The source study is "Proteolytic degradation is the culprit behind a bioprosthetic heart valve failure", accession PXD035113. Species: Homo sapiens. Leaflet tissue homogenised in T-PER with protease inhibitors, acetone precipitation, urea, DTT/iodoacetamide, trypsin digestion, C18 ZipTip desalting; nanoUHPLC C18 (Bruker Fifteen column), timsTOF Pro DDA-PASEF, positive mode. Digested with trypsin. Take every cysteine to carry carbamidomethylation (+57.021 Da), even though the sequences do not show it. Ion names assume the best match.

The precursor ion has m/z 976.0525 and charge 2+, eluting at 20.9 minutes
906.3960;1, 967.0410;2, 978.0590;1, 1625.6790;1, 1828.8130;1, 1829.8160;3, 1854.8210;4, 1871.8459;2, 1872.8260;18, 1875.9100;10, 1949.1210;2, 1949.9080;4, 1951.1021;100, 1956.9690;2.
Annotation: 967.0410 -> precursor-18(2+) | 1951.1021 -> precursor
Top candidate: KVLLDGVQNPRAEDLVGK, 60%
Measured neutral mass: 1950.090 Da